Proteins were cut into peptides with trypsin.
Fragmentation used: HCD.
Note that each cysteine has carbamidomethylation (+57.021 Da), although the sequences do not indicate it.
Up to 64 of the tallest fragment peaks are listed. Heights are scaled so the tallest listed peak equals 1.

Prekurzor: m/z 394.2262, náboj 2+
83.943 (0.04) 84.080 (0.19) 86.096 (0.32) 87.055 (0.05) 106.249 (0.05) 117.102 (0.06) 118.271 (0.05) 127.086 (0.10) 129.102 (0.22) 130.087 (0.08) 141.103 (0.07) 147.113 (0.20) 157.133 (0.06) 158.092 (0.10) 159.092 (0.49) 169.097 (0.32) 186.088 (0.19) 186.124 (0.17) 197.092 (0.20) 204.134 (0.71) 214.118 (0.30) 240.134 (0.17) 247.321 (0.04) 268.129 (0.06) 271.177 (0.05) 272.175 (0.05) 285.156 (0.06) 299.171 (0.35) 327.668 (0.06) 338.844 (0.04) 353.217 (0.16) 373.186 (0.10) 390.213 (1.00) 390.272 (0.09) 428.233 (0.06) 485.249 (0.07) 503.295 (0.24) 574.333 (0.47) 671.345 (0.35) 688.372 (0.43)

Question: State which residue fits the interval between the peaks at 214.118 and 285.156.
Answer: Between the peaks lies a gap of 71.038, matching alanine (A), for which the residue mass is 71.037.

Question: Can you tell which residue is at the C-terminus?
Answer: K, that is, lysine.

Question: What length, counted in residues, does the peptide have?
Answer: A total of 7 residues.

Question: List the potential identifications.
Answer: VNALWGK, 99%

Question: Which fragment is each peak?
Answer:
ion	m/z
Imm-K-NH3	84.08
Imm-L/I	86.10
Imm-N	87.06
y1-H2O	129.10
y1-NH3	130.09
y1	147.11
int(NA-CO)	158.09
Imm-W	159.09
int(NA)	186.09
a2	186.12
b2-NH3	197.09
y2	204.13
b2	214.12
b3-NH3	268.13
b3	285.16
int(NAL)	299.17
y3-NH3	373.19
y3	390.21
int(NALW)	485.25
y4	503.30
y5	574.33
y6-NH3	671.35
y6	688.37

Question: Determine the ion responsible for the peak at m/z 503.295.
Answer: m/z 503.295 is assigned as y4, that is, the last 4 residues (LWGK), charge 1+.

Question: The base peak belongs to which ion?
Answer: The peak at m/z 390.213 belongs to y3, i.e. the last 3 residues (WGK), charge 1+.